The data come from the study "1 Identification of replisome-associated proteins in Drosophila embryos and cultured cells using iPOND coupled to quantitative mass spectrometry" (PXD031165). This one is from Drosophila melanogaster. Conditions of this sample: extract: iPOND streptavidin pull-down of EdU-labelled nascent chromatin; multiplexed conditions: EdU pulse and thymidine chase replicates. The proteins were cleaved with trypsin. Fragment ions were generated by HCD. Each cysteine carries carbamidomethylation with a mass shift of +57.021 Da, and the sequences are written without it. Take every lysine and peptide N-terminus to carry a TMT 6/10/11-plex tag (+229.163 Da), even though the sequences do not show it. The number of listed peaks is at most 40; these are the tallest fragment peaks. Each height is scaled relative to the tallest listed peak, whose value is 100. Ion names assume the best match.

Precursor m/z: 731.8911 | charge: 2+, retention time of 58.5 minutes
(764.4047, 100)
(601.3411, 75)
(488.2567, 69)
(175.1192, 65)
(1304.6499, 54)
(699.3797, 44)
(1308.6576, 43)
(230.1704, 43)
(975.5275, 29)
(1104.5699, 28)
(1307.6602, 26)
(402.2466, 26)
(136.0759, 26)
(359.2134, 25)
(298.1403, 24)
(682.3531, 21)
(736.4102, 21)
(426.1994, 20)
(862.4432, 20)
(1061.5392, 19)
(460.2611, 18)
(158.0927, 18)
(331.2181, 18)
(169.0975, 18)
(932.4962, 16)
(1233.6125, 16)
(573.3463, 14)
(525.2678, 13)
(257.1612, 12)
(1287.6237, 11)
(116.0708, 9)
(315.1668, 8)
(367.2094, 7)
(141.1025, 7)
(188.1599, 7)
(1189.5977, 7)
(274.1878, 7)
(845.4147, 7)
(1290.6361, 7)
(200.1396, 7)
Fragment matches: 175.1192 [y1]; 274.1878 [y2]; 402.2466 [y3]; 699.3797 [y6]; 862.4432 [y7]; 975.5275 [y8]; 1104.5699 [y9]; 359.2134 [b1]; 488.2567 [b2]; 601.3411 [b3]; 764.4047 [b4]; 932.4962 [b6]; 1061.5392 [b7]; 1189.5977 [b8]; 158.0927 [y1-NH3]; 257.1612 [y2-NH3]; 682.3531 [y6-NH3]; 845.4147 [y7-NH3]; 331.2181 [a1]; 460.2611 [a2]; 573.3463 [a3]; 736.4102 [a4]; 141.1025 [internal PA-CO]; 169.0975 [internal PA]; 298.1403 [internal PAE]; 426.1994 [internal PAEQ]; 525.2678 [internal PAEQV]; 136.0759 [imm(Y)]; 230.1704 [tag ion]
Ranked matches:
  EELYPAEQVR - 0.99
Theoretical neutral mass: 1461.7666 Da
Precursor mass error: +0.7 ppm
Intensity explained: 81%
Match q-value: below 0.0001
Taxon: Drosophila melanogaster
Residues whose order the peaks leave open: P5-A6